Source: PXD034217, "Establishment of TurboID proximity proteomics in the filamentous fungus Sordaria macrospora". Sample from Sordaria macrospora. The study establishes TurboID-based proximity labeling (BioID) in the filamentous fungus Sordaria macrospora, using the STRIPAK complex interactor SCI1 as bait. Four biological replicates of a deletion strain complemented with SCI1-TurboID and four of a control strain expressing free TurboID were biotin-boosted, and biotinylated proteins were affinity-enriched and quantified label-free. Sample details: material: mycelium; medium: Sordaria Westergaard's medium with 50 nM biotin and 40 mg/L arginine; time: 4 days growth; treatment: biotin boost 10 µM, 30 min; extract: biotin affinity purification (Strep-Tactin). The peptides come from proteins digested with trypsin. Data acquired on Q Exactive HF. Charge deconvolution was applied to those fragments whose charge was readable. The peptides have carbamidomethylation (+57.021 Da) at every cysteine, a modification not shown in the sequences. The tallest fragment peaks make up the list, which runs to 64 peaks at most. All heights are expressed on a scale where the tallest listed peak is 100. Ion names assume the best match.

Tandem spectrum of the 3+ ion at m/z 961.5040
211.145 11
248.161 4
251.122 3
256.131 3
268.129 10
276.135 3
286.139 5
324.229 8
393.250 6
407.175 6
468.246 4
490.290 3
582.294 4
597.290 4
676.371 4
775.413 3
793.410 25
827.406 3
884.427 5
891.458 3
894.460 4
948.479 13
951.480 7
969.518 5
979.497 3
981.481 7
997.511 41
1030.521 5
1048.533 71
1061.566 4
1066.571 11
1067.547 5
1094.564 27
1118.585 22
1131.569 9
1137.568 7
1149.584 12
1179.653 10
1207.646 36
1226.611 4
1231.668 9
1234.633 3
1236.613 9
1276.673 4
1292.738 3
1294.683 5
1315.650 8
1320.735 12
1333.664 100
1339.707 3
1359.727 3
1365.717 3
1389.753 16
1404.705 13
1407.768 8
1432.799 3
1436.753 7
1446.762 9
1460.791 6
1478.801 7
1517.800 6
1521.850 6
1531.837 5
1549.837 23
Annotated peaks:
- y4, 468.246
- y5 +E, 597.290
- y7 +PV, 793.410
- y8 +T, 894.460
- y9 +G, 951.480
- y10 +P, 1048.533
- y11 +T, 1149.584
- y12 +S, 1236.613
- y13 +P, 1333.664
- y14 +A, 1404.705
- b7, 827.406
- b8 +G, 884.427
- b9 +L, 997.511
- b10 +P, 1094.564
- b11 +I, 1207.646
- b12 +L, 1320.735
- b13 +S, 1407.768
- b14 +A, 1478.801
- b15 +A, 1549.837
- y10-H2O, 1030.521
- y11-H2O, 1131.569
- y13-H2O, 1315.650
- b9-H2O, 979.497
- b13-H2O, 1389.753
- b14-H2O, 1460.791
- b15-H2O, 1531.837
- a9, 969.518
- a10, 1066.571
- a11, 1179.653
- a12, 1292.738
- a15, 1521.850
- LP internal, 211.145
- APS internal, 256.131
- PST-H2O internal, 268.129
- PST internal, 286.139
- LPI internal, 324.229
Rank 1: K[Formyl]LGHSEFGLPILSAAPSTPGTPVESSFK - medium, 75% / [Formyl]-KLGHSEFGLPILSAAPSTPGTPVESSFK - very low, 5% / something else - very low, 20%
The site of the modification is ambiguous.
Protein match: Biotin carboxylase (SMACR_09567, A0A8S8ZG96)
Species: Sordaria macrospora
Measured neutral mass: 2881.490 Da